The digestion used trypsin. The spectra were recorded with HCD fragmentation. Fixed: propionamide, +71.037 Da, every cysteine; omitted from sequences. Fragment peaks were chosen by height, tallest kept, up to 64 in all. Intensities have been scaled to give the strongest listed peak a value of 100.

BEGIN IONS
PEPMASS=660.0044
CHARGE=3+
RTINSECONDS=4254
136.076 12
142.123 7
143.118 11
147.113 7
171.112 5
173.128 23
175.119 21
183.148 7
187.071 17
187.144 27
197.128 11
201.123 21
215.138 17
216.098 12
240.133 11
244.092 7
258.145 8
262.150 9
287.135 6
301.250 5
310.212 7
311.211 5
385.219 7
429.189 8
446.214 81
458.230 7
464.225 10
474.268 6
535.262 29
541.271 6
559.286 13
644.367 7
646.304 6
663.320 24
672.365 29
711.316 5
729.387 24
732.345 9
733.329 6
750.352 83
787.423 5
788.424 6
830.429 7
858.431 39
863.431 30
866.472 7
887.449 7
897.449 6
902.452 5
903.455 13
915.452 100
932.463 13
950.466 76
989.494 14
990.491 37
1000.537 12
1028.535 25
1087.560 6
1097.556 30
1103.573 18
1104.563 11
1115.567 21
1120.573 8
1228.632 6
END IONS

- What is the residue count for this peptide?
  18 residues.

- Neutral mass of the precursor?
  1976.991 Da [(m/z − 1.00728) × 3].

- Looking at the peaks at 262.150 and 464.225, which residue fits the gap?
  A gap of 202.075 fits tryptophan (W) with oxidation, residue mass 202.074.

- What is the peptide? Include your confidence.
  RVESSLGEGLSLSQAW(ox)SR (fairly confident, 90%)

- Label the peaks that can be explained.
  y1 = 175.12; y2 = 262.15; y3 = 464.23; y4 = 535.26; y5 = 663.32; y6 = 750.35; y7 = 863.43; y8 = 950.47; y10 = 1120.57; b3 = 385.22; b5 = 559.29; b6 = 672.37; b7 = 729.39; b8 = 858.43; b9 = 915.45; b9 2+ = 458.23; b10 = 1028.54; b11 = 1115.57; b17 2+ = 902.45; y3-H2O = 446.21; y6-H2O = 732.35; y6-NH3 = 733.33; y8-H2O = 932.46; b5-H2O = 541.27; b9-H2O = 897.45; b11-H2O = 1097.56; a6 = 644.37; a10 = 1000.54; int. LG-CO = 143.12; int. LG = 171.11; int. SL-CO = 173.13; int. GE = 187.07; int. SL = 201.12; int. SQ = 216.10; int. SLG-H2O = 240.13; int. GEG = 244.09; int. SLG = 258.15; int. SQA = 287.14

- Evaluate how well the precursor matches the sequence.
  Error -0.1 ppm vs. calculated m/z 660.0045.

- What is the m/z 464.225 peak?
  m/z 464.225, ion y3, the last 3 residues (WSR), charge 1+.

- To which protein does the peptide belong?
  Photosystem II CP47 reaction center protein (psbB, G9FIA1, Phaeocystis antarctica), residues 287 to 304 (not unique: other genes encoding it, 2).